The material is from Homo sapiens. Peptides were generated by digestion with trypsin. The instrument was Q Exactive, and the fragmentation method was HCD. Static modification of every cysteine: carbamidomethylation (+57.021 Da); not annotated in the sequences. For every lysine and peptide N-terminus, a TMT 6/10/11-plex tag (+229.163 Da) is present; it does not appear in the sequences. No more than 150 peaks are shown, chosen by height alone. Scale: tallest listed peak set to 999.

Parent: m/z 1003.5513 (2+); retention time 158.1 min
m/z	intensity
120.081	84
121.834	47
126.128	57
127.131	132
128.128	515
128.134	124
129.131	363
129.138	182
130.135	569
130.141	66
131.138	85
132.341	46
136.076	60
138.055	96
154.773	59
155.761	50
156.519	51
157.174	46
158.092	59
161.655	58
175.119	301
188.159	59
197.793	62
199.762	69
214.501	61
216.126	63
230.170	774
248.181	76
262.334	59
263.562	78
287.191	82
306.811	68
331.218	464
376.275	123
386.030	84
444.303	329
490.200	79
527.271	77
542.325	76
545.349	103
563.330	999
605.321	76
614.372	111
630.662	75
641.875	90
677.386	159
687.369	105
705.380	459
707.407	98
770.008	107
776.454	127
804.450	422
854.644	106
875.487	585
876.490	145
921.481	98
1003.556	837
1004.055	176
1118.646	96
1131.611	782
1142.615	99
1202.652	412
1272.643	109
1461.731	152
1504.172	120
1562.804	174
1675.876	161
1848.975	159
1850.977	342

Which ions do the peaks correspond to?
120.081 imm. F, 126.128 reporter, 127.131 reporter, 128.128 reporter, 128.134 reporter, 129.131 reporter, 129.138 reporter, 130.135 reporter, 130.141 reporter, 131.138 reporter, 158.092 y1-NH3, 175.119 y1, 230.170 cleaved tag, 331.218 b1, 444.303 b2, 545.349 b3, 563.330 y4, 677.386 a4, 687.369 b4-H2O, 705.380 b4, 776.454 a5, 804.450 b5, 875.487 b6, 876.490 b6 13C, 921.481 y8, 1003.556 prec++, 1004.055 prec++ 13C, 1131.611 y10, 1202.652 y11, 1562.804 y14, 1675.876 y15

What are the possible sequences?
TLTCVAPLSGVDFQLR [99%]

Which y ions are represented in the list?
y1, y4, y8, y10, y11, y14 and y15.

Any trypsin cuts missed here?
Count: 0.

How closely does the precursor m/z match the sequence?
Theoretical m/z 1003.5507; mass error +0.6 ppm.